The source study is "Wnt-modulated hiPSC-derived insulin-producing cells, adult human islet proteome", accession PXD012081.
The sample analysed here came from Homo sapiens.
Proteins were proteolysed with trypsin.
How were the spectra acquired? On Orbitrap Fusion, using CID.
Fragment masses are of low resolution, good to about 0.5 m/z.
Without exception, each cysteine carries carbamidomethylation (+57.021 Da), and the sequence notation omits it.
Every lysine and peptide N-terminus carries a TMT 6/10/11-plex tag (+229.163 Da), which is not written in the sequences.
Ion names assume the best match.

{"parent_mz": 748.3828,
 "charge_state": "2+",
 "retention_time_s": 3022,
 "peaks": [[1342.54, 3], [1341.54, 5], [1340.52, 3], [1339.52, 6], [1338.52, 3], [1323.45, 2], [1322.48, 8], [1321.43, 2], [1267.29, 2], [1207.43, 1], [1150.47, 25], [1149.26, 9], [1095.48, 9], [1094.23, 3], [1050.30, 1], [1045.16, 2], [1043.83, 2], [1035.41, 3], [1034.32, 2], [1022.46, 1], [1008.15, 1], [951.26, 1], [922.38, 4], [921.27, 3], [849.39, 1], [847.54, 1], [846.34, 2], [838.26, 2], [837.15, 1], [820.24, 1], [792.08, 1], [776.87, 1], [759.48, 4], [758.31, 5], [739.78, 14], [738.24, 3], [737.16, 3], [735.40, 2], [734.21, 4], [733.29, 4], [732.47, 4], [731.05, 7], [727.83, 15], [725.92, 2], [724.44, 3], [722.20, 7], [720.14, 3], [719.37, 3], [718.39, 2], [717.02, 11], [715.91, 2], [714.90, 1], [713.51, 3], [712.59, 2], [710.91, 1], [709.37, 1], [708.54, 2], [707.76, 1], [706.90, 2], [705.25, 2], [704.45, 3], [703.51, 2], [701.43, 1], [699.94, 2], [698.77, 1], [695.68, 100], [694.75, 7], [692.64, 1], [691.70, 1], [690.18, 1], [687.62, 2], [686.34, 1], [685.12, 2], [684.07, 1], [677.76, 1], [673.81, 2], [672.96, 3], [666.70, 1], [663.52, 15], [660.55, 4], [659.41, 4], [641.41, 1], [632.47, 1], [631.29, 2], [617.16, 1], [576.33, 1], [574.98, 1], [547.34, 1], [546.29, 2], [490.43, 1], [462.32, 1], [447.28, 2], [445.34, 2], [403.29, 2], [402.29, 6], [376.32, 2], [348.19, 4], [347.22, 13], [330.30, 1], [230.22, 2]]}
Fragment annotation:
347.22	y3 +GDR
402.29	b2 +GD
546.29	b4 +GS
659.41	b5 +I
403.29	b2 iso1
Peptide: GDGSIVYLDGDR
Reliability: very likely
Chemical formula: C61[13C]4H103N16[15N]O23
Explained intensity: 6%
Bond coverage: 4 of 11
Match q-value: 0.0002
Protein match: Deubiquitinating protein VCPIP1 (VCPIP1, Q96JH7)
Position in protein: 551-562
Taxon: Homo sapiens
Measured neutral mass: 1494.751 Da
Order not shown by the fragments: G1-D2, G3-S4, V6-D9, G10-R12